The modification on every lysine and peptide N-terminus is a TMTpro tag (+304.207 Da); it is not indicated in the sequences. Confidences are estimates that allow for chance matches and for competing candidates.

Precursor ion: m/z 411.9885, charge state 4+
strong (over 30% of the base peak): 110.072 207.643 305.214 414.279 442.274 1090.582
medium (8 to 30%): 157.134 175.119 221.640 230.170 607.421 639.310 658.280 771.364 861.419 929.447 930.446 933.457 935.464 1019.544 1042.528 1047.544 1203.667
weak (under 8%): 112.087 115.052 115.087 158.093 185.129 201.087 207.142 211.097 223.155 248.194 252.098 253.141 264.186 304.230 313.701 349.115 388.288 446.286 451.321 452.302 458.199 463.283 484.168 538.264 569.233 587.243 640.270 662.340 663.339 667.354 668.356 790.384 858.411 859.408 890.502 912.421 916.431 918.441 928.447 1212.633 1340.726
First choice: HIAED[Dehydrated]ADRK (low, 40%) or HIAEDAD[Dehydrated]RK (low, 40%) or other (very low, 20%)
Same sequence; the site is what is uncertain.
Protein match: Tropomyosin alpha-1 chain (TPM1, P09493); Position in protein: 153-161; Species: Homo sapiens; Neutral mass: 1643.925 Da
Peaks accounted for (first sequence):
ion	m/z
y1	451.321
y2	607.421
y5	890.502
y6	1019.544
y7	1090.582
y8	1203.667
b1	442.274
b1++	221.640
b3++	313.701
a1	414.279
int. IA-CO	157.134
int. IA	185.129
int. AE	201.087
imm H	110.072
imm R-NH3	112.087
cleaved tag	305.214

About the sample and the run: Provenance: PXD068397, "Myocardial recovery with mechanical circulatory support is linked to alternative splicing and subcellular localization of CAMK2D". Organism of origin: Homo sapiens. Digestion: trypsin. Source instrument: Q Exactive HF-X. Fragment peaks have been charge-reduced to 1+ wherever their charge could be determined.